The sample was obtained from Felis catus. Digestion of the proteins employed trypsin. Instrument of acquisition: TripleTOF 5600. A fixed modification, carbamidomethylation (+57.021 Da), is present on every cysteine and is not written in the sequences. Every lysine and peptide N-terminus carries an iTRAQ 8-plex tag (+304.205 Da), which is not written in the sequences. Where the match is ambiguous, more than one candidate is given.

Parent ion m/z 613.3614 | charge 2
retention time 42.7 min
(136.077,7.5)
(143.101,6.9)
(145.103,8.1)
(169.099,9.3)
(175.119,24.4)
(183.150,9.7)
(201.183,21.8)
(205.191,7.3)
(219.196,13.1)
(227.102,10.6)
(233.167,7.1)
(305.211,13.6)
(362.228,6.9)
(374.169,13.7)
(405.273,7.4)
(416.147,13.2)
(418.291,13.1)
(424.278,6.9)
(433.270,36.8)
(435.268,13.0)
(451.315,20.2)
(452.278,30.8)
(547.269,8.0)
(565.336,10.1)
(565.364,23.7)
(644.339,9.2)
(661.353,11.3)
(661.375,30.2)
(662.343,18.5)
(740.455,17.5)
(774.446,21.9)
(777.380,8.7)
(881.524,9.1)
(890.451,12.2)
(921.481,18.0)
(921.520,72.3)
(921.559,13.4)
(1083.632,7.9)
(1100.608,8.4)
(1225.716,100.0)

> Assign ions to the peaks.
175.119,y1
435.268,y3
661.375,y5
774.446,y6
452.278,b1
565.364,b2
644.339,y5-NH3
424.278,a1
1225.716,p
374.169,internal-PEF
305.211,cleaved tag

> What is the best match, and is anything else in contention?
1) FIPEFIR (confidence 0.95)

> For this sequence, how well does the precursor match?
Theory gives m/z 613.3660; the error is then -7.4 ppm.